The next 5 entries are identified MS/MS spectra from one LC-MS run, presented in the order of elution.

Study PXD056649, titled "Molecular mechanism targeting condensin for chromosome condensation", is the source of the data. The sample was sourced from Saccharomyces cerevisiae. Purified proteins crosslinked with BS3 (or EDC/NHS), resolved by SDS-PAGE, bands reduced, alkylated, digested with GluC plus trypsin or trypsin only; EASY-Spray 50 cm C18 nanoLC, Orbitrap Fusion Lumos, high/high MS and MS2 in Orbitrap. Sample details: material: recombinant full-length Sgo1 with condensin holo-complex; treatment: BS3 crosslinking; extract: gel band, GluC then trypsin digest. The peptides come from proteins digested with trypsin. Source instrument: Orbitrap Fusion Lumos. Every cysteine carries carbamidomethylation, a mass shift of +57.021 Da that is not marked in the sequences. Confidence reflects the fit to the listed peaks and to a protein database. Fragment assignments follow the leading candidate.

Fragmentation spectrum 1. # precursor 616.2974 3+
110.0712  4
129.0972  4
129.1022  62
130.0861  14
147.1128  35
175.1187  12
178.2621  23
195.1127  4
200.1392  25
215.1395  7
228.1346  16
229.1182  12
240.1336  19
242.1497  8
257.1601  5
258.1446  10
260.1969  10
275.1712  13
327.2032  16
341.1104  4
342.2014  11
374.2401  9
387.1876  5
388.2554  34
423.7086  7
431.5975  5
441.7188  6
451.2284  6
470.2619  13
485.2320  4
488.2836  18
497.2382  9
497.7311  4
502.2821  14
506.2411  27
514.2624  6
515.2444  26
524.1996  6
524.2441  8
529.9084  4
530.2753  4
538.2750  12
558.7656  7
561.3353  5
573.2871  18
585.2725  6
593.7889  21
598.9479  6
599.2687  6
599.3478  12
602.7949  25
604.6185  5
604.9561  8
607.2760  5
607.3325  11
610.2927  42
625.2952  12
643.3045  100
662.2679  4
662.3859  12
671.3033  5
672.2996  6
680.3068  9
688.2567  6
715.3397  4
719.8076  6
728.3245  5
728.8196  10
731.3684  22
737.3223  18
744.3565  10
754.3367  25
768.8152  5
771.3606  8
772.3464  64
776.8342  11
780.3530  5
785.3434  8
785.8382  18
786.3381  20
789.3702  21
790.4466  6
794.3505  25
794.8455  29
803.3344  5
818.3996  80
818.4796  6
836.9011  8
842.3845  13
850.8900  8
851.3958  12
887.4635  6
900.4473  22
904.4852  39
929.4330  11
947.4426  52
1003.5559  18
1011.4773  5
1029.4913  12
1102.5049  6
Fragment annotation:
- 147.1128: y_1
- 260.1969: y_2
- 374.2401: y_3
- 488.2836: y_4
- 731.3684: y_6
- 818.3996: y_7
- 947.4426: y_8
- 538.2750: y_9^2
- 602.7949: y_10^2
- 573.2871: y_14^3
- 643.3045: b_5
- 772.3464: b_6
- 900.4473: b_7
- 1029.4913: b_8
- 515.2444: b_8^2
- 558.7656: b_9^2
- 680.3068: b_11^2
- 737.3223: b_12^2
- 794.3505: b_13^2
- 850.8900: b_14^2
- 129.1022: y_1-18
- 130.0861: y_1-17
- 929.4330: y_8-18
- 593.7889: y_10-18^2
- 625.2952: b_5-18
- 754.3367: b_6-18
- 441.7188: b_7-18^2
- 1011.4773: b_8-18
- 506.2411: b_8-18^2
- 607.2760: b_10-17^2
- 671.3033: b_11-18^2
- 728.3245: b_12-18^2
- 728.8196: b_12-17^2
- 785.3434: b_13-18^2
- 785.8382: b_13-17^2
- 842.3845: b_14-17^2
- 215.1395: a_2
- 744.3565: a_6
- 610.2927: p-18^3
- 200.1392: int NI-28
- 228.1346: int NI
- 240.1336: int EK-18
- 258.1446: int EK
- 387.1876: int EKE
- 514.2624: int LRED
- 786.3381: b_13-17^2 M+1
- 794.8455: b_13^2 M+1
- 851.3958: b_14^2 M+1
Leading candidate: ELREDEKESNENNIK
Estimated confidence: 99%
Runners-up: none

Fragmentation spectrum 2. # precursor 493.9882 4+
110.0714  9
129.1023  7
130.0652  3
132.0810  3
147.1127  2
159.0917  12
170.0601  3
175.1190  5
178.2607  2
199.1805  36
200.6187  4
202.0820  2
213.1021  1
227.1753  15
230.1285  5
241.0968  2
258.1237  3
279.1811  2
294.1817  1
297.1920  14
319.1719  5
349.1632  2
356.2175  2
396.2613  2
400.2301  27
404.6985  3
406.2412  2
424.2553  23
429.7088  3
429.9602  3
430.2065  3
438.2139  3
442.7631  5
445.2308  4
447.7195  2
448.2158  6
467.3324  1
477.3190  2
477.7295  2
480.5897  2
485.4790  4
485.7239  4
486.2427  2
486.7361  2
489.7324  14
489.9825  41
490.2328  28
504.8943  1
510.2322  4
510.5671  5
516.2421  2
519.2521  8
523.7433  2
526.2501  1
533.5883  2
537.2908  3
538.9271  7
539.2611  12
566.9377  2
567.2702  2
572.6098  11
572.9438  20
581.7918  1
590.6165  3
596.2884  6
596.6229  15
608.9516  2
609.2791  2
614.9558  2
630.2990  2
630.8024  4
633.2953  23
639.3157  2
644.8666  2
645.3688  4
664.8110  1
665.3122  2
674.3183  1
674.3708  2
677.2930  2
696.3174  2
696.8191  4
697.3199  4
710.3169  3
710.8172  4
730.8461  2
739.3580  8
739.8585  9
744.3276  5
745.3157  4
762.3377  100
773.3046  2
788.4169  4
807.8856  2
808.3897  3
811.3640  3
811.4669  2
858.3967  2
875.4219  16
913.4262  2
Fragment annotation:
- 175.1190: y_1
- 400.2301: y_3
- 200.6187: y_3^2
- 537.2908: y_4
- 697.3199: y_5
- 349.1632: y_5^2
- 811.3640: y_6
- 739.3580: y_12^2
- 807.8856: y_13^2
- 538.9271: y_13^3
- 572.6098: y_14^3
- 429.7088: y_14^4
- 596.2884: y_15^3
- 258.1237: b_2
- 581.7918: b_10^2
- 730.8461: y_12-17^2
- 523.7433: b_9-17^2
- 630.2990: b_11-17^2
- 710.3169: b_12-17^2
- 230.1285: a_2
- 489.7324: p-17^4
- 110.0714: imm. H
- 159.0917: imm. W
- 429.9602: y_14^4 M+1
- 539.2611: y_13^3 M+1
- 572.9438: y_14^3 M+1
- 710.8172: b_12-17^2 M+1
- 739.8585: y_12^2 M+1
- 808.3897: y_13^2 M+1
Leading candidate: WATHGRPEQVNCHPQR
Estimated confidence: 99%
Runners-up: none

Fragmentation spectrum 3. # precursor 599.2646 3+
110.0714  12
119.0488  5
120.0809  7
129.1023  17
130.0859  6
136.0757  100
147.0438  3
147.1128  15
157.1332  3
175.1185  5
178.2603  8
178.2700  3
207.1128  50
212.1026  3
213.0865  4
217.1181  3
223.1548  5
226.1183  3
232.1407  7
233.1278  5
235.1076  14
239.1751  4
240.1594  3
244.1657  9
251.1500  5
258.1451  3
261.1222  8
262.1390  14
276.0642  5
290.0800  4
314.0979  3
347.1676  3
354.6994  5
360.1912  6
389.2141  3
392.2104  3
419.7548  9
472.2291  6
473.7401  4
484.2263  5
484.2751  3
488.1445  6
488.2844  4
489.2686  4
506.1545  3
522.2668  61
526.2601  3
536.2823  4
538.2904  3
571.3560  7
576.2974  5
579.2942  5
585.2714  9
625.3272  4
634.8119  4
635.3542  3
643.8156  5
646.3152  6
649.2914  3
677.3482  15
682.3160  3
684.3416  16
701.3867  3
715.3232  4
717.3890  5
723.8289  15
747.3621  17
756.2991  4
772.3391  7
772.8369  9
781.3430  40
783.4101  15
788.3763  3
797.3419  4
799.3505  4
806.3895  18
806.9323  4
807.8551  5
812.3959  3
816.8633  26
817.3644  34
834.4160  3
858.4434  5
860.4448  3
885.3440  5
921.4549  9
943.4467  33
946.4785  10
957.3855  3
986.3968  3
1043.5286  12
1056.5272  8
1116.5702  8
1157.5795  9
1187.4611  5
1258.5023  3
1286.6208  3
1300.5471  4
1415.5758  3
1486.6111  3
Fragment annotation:
- 147.1128: y_1
- 262.1390: y_2
- 489.2686: y_4
- 576.2974: y_5
- 677.3482: y_6
- 806.3895: y_7
- 943.4467: y_8
- 472.2291: y_8^2
- 1056.5272: y_9
- 1157.5795: y_10
- 579.2942: y_10^2
- 1286.6208: y_11
- 643.8156: y_11^2
- 723.8289: y_12^2
- 781.3430: y_13^2
- 816.8633: y_14^2
- 235.1076: b_2
- 129.1023: y_1-18
- 130.0859: y_1-17
- 788.3763: y_7-18
- 634.8119: y_11-18^2
- 715.3232: y_12-17^2
- 772.3391: y_13-18^2
- 772.8369: y_13-17^2
- 807.8551: y_14-18^2
- 207.1128: a_2
- 223.1548: int LH-28
- 251.1500: int LH
- 276.0642: int DC
- 290.0800: int CE
- 506.1545: int DCET
- 110.0714: imm. H
- 136.0757: imm. Y
- 817.3644: y_14^2 M+1
Leading candidate: YADCETLHETSNLDK
Estimated confidence: 99%
Runners-up: none

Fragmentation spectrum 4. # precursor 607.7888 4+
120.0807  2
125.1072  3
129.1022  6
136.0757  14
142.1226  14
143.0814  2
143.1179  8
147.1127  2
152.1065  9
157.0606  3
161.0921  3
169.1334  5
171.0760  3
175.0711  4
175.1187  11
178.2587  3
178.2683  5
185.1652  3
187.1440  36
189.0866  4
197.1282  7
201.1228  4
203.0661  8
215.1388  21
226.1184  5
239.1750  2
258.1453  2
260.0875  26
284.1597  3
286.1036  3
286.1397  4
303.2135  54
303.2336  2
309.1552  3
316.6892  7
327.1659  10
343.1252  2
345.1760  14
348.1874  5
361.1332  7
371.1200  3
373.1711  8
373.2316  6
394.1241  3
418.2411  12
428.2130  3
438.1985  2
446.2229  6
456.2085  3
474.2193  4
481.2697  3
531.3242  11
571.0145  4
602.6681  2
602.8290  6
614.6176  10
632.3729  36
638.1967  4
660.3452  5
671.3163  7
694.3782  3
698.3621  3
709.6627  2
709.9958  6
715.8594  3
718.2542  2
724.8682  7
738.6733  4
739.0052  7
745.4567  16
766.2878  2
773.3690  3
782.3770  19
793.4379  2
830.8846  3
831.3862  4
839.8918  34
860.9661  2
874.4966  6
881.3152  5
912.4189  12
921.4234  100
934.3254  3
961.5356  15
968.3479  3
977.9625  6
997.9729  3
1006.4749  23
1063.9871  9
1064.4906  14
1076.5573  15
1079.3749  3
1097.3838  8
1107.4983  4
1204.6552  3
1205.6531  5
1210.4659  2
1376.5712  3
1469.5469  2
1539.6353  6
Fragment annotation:
- 175.1187: y_1
- 303.2135: y_2
- 418.2411: y_3
- 531.3242: y_4
- 632.3729: y_5
- 316.6892: y_5^2
- 745.4567: y_6
- 373.2316: y_6^2
- 874.4966: y_7
- 961.5356: y_8
- 481.2697: y_8^2
- 1076.5573: y_9
- 1204.6552: y_10
- 602.8290: y_10^2
- 660.3452: y_11^2
- 724.8682: y_12^2
- 782.3770: y_13^2
- 839.8918: y_14^2
- 921.4234: y_15^2
- 614.6176: y_15^3
- 977.9625: y_16^2
- 1006.4749: y_17^2
- 671.3163: y_17^3
- 1063.9871: y_18^2
- 709.6627: y_18^3
- 1107.4983: y_19^2
- 738.6733: y_19^3
- 215.1388: b_2
- 474.2193: b_5
- 715.8594: y_12-18^2
- 773.3690: y_13-18^2
- 830.8846: y_14-18^2
- 912.4189: y_15-18^2
- 197.1282: b_2-18
- 284.1597: b_3-18
- 456.2085: b_5-18
- 187.1440: a_2
- 446.2229: a_5
- 161.0921: int TS-28
- 171.0760: int TS-18
- 175.0711: int SD-28
- 189.0866: int TS
- 203.0661: int SD
- 260.0875: int SDG
- 286.1397: int DGI
- 361.1332: int TSDG
- 373.1711: int EDK
- 394.1241: int YDD
- 136.0757: imm. Y
- 739.0052: y_19^3 M+1
- 831.3862: y_14-18^2 M+1
- 1064.4906: y_18^2 M+1
Leading candidate: LTSDGIYDDEDKDSEITIDKR
Estimated confidence: 99%
Runners-up: none

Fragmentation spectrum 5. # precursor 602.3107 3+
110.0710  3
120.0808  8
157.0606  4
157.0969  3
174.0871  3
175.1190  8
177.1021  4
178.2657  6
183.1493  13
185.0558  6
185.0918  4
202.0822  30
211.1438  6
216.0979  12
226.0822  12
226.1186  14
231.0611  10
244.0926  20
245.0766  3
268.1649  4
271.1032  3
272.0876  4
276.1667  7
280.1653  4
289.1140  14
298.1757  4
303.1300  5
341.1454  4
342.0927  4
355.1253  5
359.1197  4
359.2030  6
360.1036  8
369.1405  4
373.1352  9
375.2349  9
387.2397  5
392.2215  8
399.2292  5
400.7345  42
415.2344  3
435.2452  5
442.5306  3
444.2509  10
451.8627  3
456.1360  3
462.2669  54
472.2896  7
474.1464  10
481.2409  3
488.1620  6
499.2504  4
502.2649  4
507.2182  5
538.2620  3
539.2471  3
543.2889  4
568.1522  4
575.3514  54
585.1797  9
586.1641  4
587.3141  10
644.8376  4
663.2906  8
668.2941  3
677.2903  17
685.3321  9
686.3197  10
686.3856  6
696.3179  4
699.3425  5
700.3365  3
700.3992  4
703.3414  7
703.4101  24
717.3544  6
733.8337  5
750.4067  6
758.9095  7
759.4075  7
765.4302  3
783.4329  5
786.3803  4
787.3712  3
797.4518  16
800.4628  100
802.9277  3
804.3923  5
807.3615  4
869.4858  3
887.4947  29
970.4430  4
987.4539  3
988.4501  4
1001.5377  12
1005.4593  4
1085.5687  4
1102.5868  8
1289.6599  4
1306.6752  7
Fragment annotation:
- 175.1190: y_1
- 276.1667: y_2
- 375.2349: y_3
- 462.2669: y_4
- 575.3514: y_5
- 703.4101: y_6
- 800.4628: y_7
- 400.7345: y_7^2
- 887.4947: y_8
- 444.2509: y_8^2
- 1001.5377: y_9
- 1102.5868: y_10
- 1306.6752: y_12
- 758.9095: y_14^2
- 202.0822: b_2
- 289.1140: b_3
- 499.2504: b_5
- 703.3414: b_7
- 804.3923: b_8
- 1005.4593: b_10
- 686.3856: y_6-17
- 783.4329: y_7-17
- 392.2215: y_7-17^2
- 869.4858: y_8-18
- 435.2452: y_8-18^2
- 1085.5687: y_10-17
- 1289.6599: y_12-17
- 644.8376: y_12-18^2
- 185.0558: b_2-17
- 271.1032: b_3-18
- 272.0876: b_3-17
- 369.1405: b_4-17
- 481.2409: b_5-18
- 538.2620: b_6-18
- 539.2471: b_6-17
- 685.3321: b_7-18
- 686.3197: b_7-17
- 786.3803: b_8-18
- 987.4539: b_10-18
- 174.0871: a_2
- 157.0969: int SP-28
- 183.1493: int PI-28
- 185.0918: int SP
- 211.1438: int PI
- 216.0979: int TN
- 226.1186: int PQ
- 268.1649: int PIG
- 280.1653: int SPI-18
- 298.1757: int SPI
- 303.1300: int TNS
- 415.2344: int PIGF
- 120.0808: imm. F
- 759.4075: y_14^2 M+1
- 988.4501: b_10-18 M+1
Leading candidate: SNSPIGFTNSPQISVTR
Estimated confidence: 99%
Runners-up: none